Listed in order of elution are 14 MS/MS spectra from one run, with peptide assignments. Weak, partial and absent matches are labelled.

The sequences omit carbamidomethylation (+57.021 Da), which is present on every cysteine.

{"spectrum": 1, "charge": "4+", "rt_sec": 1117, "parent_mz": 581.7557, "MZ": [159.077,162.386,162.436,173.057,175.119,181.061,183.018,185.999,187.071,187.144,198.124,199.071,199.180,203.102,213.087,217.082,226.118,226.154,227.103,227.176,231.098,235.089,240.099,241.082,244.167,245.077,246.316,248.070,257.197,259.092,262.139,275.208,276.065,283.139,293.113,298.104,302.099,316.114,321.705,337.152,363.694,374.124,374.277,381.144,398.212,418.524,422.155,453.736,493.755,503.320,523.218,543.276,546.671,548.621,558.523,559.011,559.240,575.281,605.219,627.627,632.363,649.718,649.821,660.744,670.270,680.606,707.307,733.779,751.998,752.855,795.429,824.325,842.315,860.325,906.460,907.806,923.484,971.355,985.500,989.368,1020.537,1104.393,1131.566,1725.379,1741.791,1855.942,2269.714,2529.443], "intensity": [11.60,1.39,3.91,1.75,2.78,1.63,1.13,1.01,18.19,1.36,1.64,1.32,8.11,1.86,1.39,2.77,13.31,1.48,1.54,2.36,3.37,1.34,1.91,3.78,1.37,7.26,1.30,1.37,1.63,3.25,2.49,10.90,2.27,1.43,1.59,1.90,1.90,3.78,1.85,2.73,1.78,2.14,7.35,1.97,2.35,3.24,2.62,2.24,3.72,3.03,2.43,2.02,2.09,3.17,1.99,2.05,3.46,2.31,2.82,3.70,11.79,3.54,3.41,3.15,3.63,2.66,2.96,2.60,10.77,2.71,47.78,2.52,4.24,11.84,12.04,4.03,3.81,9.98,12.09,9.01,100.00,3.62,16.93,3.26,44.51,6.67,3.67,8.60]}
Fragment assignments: 275.208 (y2), 374.277 (y3), 503.320 (y4), 632.363 (y5), 795.429 (y6), 398.212 (y6^2), 923.484 (y7), 1020.537 (y8), 187.071 (b2), 316.114 (b3), 257.197 (y2-18), 906.460 (y7-17), 453.736 (y7-17^2), 1131.566 (y9-18), 298.104 (b3-18), 159.077 (a2), 173.057 (int GD), 198.124 (int PQ-28), 217.082 (int DE-28), 226.118 (int PQ), 227.103 (int EP), 231.098 (int EE-28), 241.082 (int EE-18), 245.077 (int DE), 259.092 (int EE), 293.113 (int YE), 302.099 (int EGD), 422.155 (int YEE)
Best hit: ADEEGDKEEGDEPQYEEVKK 90%

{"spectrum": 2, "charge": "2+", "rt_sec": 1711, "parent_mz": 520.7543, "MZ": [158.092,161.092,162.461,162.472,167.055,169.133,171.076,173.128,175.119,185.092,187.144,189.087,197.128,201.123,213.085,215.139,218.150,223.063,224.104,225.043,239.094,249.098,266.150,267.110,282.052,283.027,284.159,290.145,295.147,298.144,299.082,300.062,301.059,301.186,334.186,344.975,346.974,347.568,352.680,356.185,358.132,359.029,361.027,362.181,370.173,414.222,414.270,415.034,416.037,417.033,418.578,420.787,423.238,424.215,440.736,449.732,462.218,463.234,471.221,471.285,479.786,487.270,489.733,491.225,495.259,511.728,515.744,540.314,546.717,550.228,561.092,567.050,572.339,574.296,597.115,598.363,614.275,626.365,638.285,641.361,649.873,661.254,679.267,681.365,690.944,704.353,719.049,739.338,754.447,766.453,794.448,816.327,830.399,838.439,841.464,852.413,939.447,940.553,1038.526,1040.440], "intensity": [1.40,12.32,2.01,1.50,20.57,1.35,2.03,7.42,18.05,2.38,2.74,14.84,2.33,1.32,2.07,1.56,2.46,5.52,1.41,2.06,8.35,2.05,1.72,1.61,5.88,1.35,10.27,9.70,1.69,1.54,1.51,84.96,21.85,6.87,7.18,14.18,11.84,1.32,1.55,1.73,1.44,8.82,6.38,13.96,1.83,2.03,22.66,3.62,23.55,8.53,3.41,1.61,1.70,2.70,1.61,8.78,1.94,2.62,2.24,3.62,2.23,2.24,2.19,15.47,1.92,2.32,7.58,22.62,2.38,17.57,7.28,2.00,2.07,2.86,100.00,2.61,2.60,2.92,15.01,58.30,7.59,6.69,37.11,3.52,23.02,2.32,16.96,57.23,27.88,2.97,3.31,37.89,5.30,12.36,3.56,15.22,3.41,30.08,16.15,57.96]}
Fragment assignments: 218.150 (y2), 414.270 (y4), 638.285 (y6), 739.338 (y7), 370.173 (y7^2), 852.413 (y8), 939.447 (y9), 189.087 (b2), 201.123 (y2-17), 540.314 (y6-98), 641.361 (y7-98), 754.447 (y8-98), 841.464 (y9-98), 171.076 (b2-18), 284.159 (b3-18), 161.092 (a2)
Best hit: TSITGS(+79.97)PVAK 99%

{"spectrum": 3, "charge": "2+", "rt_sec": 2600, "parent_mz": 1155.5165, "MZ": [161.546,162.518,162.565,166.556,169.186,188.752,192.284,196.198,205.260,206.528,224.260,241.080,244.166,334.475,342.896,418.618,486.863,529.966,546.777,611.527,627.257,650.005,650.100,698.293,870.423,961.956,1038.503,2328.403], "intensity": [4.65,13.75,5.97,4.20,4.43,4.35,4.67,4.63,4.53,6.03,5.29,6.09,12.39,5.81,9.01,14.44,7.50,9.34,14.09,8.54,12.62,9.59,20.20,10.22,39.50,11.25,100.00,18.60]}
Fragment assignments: 244.166 (y2), 870.423 (y8), 1038.503 (y10), 961.956 (y19^2), 627.257 (b6), 698.293 (b7), 241.080 (b2-18)
Best hit: EEEPAAAETNETPAPEAEAEPK 90%

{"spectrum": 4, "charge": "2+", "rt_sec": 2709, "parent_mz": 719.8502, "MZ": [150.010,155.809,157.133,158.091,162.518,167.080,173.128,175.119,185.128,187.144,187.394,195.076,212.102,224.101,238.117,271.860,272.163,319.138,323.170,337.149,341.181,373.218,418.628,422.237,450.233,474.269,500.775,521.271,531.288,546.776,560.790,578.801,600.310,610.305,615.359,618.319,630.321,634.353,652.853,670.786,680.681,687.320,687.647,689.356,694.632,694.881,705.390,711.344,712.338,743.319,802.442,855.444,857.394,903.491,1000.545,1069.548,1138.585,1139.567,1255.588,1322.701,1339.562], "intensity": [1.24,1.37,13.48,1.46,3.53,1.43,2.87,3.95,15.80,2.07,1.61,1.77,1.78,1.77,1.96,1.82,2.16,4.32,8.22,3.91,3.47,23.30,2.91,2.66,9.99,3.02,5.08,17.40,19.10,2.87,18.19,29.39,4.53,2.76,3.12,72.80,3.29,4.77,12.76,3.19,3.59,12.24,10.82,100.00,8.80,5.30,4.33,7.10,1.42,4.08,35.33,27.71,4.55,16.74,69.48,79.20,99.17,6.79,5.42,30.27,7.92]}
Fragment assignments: 175.119 (y1), 373.218 (y3), 474.269 (y4), 531.288 (y5), 618.319 (y6), 689.356 (y7), 802.442 (y8), 903.491 (y9), 1000.545 (y10), 500.775 (y10^2), 185.128 (b2), 272.163 (b3), 158.091 (y1-17), 600.310 (y6-18), 1069.548 (y11-98), 578.801 (y12-98^2), 341.181 (b4-98), 157.133 (a2), 711.344 (precursor-17^2)
Best hit: LASS(+79.97)PTLASGTPTR 98%

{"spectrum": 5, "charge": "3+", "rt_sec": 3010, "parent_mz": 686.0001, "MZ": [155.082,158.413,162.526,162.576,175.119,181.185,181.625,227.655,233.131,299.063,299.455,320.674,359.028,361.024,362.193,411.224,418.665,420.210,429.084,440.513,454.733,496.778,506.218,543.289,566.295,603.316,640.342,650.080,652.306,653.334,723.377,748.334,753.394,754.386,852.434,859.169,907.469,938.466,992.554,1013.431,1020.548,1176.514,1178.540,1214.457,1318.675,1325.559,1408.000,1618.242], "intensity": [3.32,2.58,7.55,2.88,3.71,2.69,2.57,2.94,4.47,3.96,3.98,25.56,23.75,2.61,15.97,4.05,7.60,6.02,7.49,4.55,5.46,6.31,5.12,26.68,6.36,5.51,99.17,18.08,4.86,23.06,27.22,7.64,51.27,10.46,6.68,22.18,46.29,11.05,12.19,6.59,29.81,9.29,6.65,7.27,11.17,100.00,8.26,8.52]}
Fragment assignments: 175.119 (y1), 543.289 (y5), 640.342 (y6), 320.674 (y6^2), 652.306 (y12^2), 753.394 (b7), 907.469 (b9), 1020.548 (b10), 723.377 (y7-98), 362.193 (y7-98^2), 938.466 (y9-98), 603.316 (y12-98^2), 1318.675 (b13-98), 992.554 (a10), 155.082 (int PG)
Best hit: AEERPVAPGLSQT(+79.97)PPSSPR 85%; alternatively none of these 15%

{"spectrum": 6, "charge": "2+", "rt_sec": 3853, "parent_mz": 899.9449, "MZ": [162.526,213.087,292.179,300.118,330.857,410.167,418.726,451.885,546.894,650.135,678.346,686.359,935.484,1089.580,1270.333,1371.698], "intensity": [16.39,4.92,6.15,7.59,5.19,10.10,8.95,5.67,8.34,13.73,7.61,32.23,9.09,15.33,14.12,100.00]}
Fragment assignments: 1089.580 (y10), 1371.698 (y13), 686.359 (y13^2), 213.087 (b2), 300.118 (b3), 410.167 (b4-18)
Best hit: DPSQPGQQDTVESLAVK 90%

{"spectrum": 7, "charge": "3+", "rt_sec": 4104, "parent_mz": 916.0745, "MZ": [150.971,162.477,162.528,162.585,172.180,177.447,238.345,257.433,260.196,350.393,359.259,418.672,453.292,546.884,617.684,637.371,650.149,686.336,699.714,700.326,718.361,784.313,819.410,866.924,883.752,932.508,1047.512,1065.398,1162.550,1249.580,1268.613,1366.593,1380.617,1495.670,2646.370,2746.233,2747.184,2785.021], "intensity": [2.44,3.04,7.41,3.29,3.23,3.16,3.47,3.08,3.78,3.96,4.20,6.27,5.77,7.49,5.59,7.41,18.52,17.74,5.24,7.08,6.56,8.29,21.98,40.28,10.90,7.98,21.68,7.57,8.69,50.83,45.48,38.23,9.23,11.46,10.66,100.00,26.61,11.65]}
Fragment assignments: 260.196 (y2), 359.259 (y3), 819.410 (y7), 932.508 (y8), 1047.512 (y9), 1162.550 (y10), 1249.580 (y11), 1380.617 (y12), 1495.670 (y13), 1366.593 (b13), 453.292 (b4-98), 637.371 (b6-98), 1268.613 (b13-98), 700.326 (b14-98^2), 784.313 (b15-17^2)
Best hit: RKVS(+79.97)PSPSSSSADMSDDLDTDEVLK 45%; alternatively RKVSPS(+79.97)PSSSSADMSDDLDTDEVLK 25%; alternatively none of these 30%
The fragments leave the site open.

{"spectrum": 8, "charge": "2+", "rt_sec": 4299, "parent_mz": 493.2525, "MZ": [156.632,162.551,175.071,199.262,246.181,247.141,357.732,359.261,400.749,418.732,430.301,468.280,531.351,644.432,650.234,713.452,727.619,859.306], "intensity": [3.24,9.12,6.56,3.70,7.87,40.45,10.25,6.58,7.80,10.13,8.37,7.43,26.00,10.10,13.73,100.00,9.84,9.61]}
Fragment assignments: 246.181 (y2), 359.261 (y3), 430.301 (y4), 531.351 (y5), 644.432 (y6), 175.071 (b2), 713.452 (y7-98), 400.749 (y8-98^2)
Best hit: SSS(+79.97)LTALVK 95%

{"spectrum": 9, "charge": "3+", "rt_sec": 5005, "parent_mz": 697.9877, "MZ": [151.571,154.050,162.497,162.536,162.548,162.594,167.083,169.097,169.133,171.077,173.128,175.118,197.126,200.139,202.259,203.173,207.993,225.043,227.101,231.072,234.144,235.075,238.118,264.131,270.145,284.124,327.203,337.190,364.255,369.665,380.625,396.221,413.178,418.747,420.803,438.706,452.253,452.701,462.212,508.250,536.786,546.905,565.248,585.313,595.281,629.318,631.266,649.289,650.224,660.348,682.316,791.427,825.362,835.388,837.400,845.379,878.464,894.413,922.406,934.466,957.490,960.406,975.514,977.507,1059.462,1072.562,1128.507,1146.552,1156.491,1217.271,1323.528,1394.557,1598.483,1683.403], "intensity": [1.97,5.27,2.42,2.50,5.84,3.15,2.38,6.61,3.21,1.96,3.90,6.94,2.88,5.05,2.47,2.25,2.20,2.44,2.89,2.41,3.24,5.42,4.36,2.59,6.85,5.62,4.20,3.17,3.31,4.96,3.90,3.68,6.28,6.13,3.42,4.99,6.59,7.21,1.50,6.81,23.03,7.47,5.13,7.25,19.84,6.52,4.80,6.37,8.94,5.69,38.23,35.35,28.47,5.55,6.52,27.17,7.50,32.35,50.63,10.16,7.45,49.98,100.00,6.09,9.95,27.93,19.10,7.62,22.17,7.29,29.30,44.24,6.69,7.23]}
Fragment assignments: 234.144 (y2), 452.253 (y4), 791.427 (y7), 396.221 (y7^2), 878.464 (y8), 975.514 (y9), 1072.562 (y10), 536.786 (y10^2), 585.313 (y11^2), 837.400 (y15^2), 235.075 (b2), 957.490 (y9-18), 171.077 (b2-64), 369.665 (b7-18^2), 825.362 (b8-98), 413.178 (b8-98^2), 922.406 (b9-98)
Best hit: SM(+15.99)SPHSIS(+79.97)PPPSPEIFASK 50%; alternatively SM(+15.99)SPHS(+79.97)ISPPPSPEIFASK 35%; alternatively SM(+15.99)S(+79.97)PHSISPPPSPEIFASK 10%
The fragments leave the site open.

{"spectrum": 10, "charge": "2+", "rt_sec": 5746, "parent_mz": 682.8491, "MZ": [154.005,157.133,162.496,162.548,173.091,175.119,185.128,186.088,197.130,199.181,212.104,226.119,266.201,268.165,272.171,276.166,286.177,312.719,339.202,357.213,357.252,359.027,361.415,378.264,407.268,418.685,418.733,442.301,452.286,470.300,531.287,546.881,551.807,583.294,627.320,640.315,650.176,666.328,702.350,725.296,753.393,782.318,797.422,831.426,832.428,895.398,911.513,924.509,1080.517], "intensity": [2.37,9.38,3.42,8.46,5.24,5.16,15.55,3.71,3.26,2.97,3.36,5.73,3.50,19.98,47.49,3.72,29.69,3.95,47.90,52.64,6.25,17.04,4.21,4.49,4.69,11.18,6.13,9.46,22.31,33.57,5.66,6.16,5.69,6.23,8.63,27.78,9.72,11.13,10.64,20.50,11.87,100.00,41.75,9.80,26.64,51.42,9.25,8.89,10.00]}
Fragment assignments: 175.119 (y1), 272.171 (y2), 725.296 (y7), 782.318 (y8), 895.398 (y9), 185.128 (b2), 286.177 (b3), 357.213 (b4), 470.300 (b5), 627.320 (y7-98), 797.422 (y9-98), 268.165 (b3-18), 339.202 (b4-18), 452.286 (b5-18), 157.133 (a2), 442.301 (a5), 173.091 (int TA), 186.088 (int GGA)
Best hit: AITALLGGAGTS(+79.97)PR 95%; alternatively AITALLGGAGT(+79.97)SPR 5%
The fragments leave the site open.

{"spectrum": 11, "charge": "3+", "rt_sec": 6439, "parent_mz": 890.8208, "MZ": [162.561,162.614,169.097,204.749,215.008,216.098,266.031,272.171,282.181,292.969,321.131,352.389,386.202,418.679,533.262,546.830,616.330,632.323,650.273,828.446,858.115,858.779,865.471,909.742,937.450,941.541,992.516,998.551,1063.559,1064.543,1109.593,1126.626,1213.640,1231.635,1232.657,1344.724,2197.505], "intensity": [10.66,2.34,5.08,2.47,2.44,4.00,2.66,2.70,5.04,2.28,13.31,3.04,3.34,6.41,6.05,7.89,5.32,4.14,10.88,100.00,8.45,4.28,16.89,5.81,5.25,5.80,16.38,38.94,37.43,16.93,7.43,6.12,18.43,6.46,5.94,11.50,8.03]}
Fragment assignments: 533.262 (y4), 632.323 (y5), 828.446 (y7), 941.541 (y8), 998.551 (y9), 1126.626 (y10), 1213.640 (y11), 992.516 (b9), 1063.559 (b10), 1231.635 (b12), 616.330 (b12^2), 1344.724 (b13), 865.471 (b17^2), 386.202 (y3-18), 1109.593 (y10-17), 169.097 (int AP), 216.098 (int SQ), 282.181 (int IAP)
Best hit: AVEHVNQTIAPALISQGIPVVEQEK 90%

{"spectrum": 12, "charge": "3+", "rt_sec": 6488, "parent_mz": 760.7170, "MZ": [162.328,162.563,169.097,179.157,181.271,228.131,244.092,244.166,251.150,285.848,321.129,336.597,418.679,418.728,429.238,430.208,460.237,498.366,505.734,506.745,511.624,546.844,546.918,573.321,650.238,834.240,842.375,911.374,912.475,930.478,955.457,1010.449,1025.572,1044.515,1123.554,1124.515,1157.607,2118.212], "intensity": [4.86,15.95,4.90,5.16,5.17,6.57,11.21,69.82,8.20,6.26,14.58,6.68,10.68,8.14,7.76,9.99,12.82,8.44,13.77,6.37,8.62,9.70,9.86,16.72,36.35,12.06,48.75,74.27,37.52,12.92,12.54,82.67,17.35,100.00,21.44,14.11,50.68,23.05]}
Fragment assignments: 244.166 (y2), 460.237 (y4), 573.321 (y5), 930.478 (y8), 1044.515 (y9), 1157.607 (y10), 911.374 (b8), 1010.449 (b9), 505.734 (b9^2), 1123.554 (b10), 912.475 (b9-98), 1025.572 (b10-98), 228.131 (int LN), 244.092 (int NE)
Best hit: KVSVS(+79.97)ESNVLLNEEVLTDPK 40%; alternatively KVS(+79.97)VSESNVLLNEEVLTDPK 30%; alternatively KVSVSES(+79.97)NVLLNEEVLTDPK 20%
The fragments leave the site open.

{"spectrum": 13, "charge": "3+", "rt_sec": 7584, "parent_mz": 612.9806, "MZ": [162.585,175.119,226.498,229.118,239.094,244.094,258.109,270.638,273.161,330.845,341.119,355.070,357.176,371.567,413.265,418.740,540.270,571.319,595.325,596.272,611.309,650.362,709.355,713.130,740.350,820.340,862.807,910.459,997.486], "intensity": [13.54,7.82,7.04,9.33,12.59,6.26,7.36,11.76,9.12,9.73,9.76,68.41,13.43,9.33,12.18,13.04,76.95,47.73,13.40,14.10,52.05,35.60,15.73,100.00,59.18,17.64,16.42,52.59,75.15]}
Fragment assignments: 175.119 (y1), 540.270 (y4), 270.638 (y4^2), 611.309 (y5), 740.350 (y6), 910.459 (y8), 997.486 (y9), 258.109 (b2), 596.272 (b5-18), 709.355 (b6-18), 229.118 (int LD), 244.094 (int DQ), 357.176 (int LDQ)
Best hit: QELDQLLSGLEAPMHR 90%

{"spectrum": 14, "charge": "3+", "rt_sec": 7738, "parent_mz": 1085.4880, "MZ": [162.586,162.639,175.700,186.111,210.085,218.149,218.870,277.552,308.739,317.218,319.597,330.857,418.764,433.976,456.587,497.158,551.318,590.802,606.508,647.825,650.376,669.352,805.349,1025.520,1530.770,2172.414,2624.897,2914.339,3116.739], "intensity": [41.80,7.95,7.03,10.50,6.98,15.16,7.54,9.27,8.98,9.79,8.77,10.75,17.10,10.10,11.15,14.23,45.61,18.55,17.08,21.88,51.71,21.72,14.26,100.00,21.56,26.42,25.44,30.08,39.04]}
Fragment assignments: 218.149 (y2), 317.218 (y3), 551.318 (y5), 650.376 (y6), 1025.520 (y9), 669.352 (b6), 647.825 (b12-98^2)
Best hit: (-17.03)-QVIAHHPMQSIS(+79.97)FASGGDSDTPDYVAYVAK 15%; alternatively (-17.03)-QVIAHHPMQS(+79.97)ISFASGGDSDTPDYVAYVAK 15%; alternatively (-17.03)-QVIAHHPMQSISFASGGDSDT(+79.97)PDYVAYVAK 15%; alternatively (-17.03)-QVIAHHPMQSISFASGGDS(+79.97)DTPDYVAYVAK 5%; alternatively none of these 50%
The fragments leave the site open.

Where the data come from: The analysed material came from Carassius carassius. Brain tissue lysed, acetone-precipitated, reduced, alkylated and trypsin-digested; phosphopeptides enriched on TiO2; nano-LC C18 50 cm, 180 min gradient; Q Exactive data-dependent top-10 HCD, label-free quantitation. Conditions of this sample: material: brain; extract: phosphopeptides (TiO2 enrichment). Proteins were subjected to digestion with trypsin. For these measurements the instrument was Q Exactive.